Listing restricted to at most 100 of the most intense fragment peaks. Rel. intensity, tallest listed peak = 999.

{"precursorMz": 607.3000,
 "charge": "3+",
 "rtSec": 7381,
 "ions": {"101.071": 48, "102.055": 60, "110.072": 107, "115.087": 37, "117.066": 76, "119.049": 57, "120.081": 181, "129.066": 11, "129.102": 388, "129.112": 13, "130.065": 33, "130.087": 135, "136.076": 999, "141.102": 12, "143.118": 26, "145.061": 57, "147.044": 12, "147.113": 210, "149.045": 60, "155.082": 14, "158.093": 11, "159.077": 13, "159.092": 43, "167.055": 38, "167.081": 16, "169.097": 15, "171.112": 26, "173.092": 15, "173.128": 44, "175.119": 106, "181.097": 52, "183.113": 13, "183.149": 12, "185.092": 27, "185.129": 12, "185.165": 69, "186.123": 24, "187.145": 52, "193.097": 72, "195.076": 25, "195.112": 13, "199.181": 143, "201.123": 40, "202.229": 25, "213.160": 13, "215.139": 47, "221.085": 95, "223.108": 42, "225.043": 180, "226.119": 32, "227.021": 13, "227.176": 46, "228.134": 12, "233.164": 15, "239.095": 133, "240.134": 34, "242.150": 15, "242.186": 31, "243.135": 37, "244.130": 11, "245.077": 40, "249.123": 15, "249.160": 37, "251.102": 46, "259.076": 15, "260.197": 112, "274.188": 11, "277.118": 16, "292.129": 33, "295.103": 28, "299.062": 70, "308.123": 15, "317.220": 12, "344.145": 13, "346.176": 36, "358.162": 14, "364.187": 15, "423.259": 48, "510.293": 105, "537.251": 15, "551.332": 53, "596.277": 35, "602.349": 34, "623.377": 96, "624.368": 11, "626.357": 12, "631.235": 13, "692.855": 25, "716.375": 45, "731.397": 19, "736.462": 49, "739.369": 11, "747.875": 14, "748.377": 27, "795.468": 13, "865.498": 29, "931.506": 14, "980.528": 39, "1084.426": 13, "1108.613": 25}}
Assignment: SGYQM[+15.9949]EKDELLSYIK [secure, 99%]
Elemental formula: C80H126N18O28S; Mass error: +4.0 ppm; Explained intensity: 49%; Bonds covered: 12 of 14; Protein match: CCA tRNA nucleotidyltransferase 1, mitochondrial (TRNT1, Q96Q11); Protein positions: 418-432; Species: Homo sapiens; Order not fixed by the main ion series: S1-G2, M5-E6
Peak assignments:
136.076,immonium Y
129.102,y1-18
147.113,y1
130.087,y1-17
260.197,y2
510.293,y4
623.377,y5
117.066,a2
102.055,immonium E
145.061,b2
736.462,y6
423.259,y3
101.071,immonium Q
980.528,y8
346.176,LSY-18 internal
242.186,y2-18
865.498,y7
748.377,y12-17^2+
692.855,y11^2+
1108.613,y9
364.187,LSY internal
308.123,b3
358.162,DEL internal
747.875,y12-18^2+
1084.426,b9

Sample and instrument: Sample species: Homo sapiens. Conditions of this sample: material: primary fibroblasts; treatment: interleukin 1-beta; extract: cytoplasmic fraction; method: Q Exactive, data-dependent, label-free. The protease used was trypsin. Fragmentation | HCD.